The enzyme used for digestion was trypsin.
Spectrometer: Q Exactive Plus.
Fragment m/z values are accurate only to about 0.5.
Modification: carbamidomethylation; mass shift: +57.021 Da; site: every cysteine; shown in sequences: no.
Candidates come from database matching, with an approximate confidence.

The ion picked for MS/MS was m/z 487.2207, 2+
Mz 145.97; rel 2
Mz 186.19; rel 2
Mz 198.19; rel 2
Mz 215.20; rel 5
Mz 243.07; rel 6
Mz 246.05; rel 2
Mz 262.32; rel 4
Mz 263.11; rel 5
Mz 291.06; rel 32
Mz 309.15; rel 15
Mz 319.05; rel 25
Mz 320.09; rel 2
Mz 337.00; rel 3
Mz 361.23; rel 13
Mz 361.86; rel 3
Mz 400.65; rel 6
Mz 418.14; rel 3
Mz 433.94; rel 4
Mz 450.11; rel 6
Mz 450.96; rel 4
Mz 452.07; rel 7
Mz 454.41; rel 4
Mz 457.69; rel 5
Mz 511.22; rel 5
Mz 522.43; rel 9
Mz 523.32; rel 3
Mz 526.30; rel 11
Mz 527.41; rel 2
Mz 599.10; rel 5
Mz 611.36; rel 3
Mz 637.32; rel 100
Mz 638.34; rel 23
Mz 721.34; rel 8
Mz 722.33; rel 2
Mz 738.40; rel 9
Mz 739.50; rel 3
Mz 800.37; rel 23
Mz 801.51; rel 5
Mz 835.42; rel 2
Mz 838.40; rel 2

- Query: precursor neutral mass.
  Subtract 1.00728 from the m/z and multiply the result by 2: 972.427 Da.

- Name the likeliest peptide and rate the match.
    (ac)-MYDFLDK, probability 85%

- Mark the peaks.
  m/z 145.97: a1
m/z 309.15: a2
m/z 319.05: b2-H2O
m/z 337.00: b2
m/z 400.65: y6²⁺
m/z 452.07: b3
m/z 522.43: y4
m/z 523.32: y4 13C
m/z 599.10: b4
m/z 637.32: y5
m/z 638.34: y5 13C
m/z 800.37: y6
m/z 801.51: y6 13C